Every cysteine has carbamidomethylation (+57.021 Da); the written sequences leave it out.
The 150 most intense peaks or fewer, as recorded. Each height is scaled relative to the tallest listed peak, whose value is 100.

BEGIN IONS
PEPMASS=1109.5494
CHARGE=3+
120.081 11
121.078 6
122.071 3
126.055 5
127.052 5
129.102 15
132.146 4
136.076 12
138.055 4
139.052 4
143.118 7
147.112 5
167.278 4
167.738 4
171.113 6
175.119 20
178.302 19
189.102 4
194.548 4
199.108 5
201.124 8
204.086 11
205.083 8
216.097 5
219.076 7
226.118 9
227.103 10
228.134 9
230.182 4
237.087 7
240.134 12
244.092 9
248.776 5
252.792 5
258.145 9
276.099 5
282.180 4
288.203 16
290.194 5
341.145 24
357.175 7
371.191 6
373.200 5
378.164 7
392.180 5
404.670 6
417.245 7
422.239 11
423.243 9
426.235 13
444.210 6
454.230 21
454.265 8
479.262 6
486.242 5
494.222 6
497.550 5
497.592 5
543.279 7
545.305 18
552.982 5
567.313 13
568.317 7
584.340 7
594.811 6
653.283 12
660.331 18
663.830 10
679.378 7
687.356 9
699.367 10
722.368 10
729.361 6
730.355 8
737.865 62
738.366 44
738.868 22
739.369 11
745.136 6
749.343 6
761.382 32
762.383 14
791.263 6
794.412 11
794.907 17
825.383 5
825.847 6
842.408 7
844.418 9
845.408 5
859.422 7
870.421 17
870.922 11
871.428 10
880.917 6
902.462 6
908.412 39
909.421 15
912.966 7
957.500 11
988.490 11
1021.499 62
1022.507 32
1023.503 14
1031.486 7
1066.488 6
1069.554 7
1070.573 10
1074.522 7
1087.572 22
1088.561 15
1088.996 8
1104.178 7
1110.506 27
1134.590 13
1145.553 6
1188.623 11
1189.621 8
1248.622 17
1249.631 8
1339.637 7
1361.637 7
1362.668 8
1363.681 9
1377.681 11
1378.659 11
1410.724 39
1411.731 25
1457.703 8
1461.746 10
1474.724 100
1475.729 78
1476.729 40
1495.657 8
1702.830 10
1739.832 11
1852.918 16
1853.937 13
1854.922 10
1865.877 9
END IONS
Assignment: VKDQLDTTSVTSSVYDLPENILM[Oxidation]TDQEIR (98%)
Molecular formula: C141H232N36O54S; Bond coverage: 21 of 28; Protein: Ethylene-insensitive protein 2 (EIN2, Q9S814); Protein's organism: Arabidopsis thaliana
Matched peaks:
136.076 → imm(Y)
175.119 → y1
199.108 → PE-28 internal
201.124 → VT internal
216.097 → DQ-28 internal
227.103 → PE internal
228.134 → NI internal
244.092 → DQ internal
288.203 → y2
341.145 → PEN internal
357.175 → DQL internal
371.191 → QEI internal
378.164 → VYD internal
392.180 → YDL internal
417.245 → y3
454.230 → b4-17
486.242 → b9-17^2
545.305 → y4
567.313 → b5-17
568.317 → b5-17 13C
584.340 → b5
594.811 → b11^2
660.331 → y5
699.367 → b6
722.368 → b14-18^2
729.361 → y12-17^2
737.865 → y12^2
738.366 → y12^2 13C
738.868 → y12^2 13C2
739.369 → y12^2 13C3
761.382 → y6
762.383 → y6 13C
794.412 → y13^2
794.907 → y13^2 13C
844.418 → y7-64
845.408 → y7-64 13C
870.421 → b16^2
870.922 → b16^2 13C
871.428 → b16^2 13C2
908.412 → y7
909.421 → y7 13C
957.500 → y8-64
988.490 → b9
1021.499 → y8
1022.507 → y8 13C
1023.503 → y8 13C2
1031.486 → b19-17^2
1069.554 → b10-18
1070.573 → y9-64
1087.572 → b10
1088.561 → b10 13C
1134.590 → y9
1188.623 → b11
1189.621 → b11 13C
1248.622 → y10
1249.631 → y10 13C
1362.668 → b13
1363.681 → b13 13C
1377.681 → y11
1410.724 → y12-64
1411.731 → y12-64 13C
1457.703 → y12-17
1461.746 → b14
1474.724 → y12
1475.729 → y12 13C
1476.729 → y12 13C2
1702.830 → y14
1739.832 → b16
1852.918 → b17
1853.937 → b17 13C
1854.922 → b17 13C2
1865.877 → y15

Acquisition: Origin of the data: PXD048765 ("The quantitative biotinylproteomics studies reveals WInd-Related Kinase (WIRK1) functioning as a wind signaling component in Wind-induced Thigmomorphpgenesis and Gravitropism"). The sample is from Arabidopsis thaliana. Conditions of this sample: material: aerial parts; treatment: wind 4 m/s for 5 min; genotype: MKK1-TurboID transgenic. Source instrument: Orbitrap Fusion Lumos.